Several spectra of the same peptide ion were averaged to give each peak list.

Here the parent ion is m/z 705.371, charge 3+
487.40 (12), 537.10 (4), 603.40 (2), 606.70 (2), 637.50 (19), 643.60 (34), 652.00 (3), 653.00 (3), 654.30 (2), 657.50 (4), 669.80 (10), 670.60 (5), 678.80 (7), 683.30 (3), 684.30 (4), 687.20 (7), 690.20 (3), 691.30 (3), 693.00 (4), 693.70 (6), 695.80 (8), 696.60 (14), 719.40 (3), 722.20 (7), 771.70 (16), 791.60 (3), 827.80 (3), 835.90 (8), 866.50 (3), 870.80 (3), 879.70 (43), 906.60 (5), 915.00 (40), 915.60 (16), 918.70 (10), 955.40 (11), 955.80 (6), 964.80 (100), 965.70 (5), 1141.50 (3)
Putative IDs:
1) SVVASEVEQIVEVRPEESK [99%]
Modifications: none | Molecular formula: C90H152N24O34 | Monoisotopic mass: 2113.0903 Da | Intensity explained: 66% | Protein match: Pre-mRNA-processing ATP-dependent RNA helicase prp11 (prp11, Q9P7C7) | Species: Schizosaccharomyces pombe
Annotated peaks:
487.40,y8²⁺
657.50,y11²⁺
771.70,y13²⁺
835.90,y14²⁺
879.70,y15²⁺
915.00,y16²⁺
964.80,y17²⁺
643.60,y17³⁺
1141.50,b11
637.50,y17-H2O³⁺
654.30,b7-H2O
955.40,y8-H2O or y17-H2O²⁺

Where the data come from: Taxonomy: Schizosaccharomyces pombe. The fragments were produced by CID. Expect fragment mass errors of up to 0.5 m/z.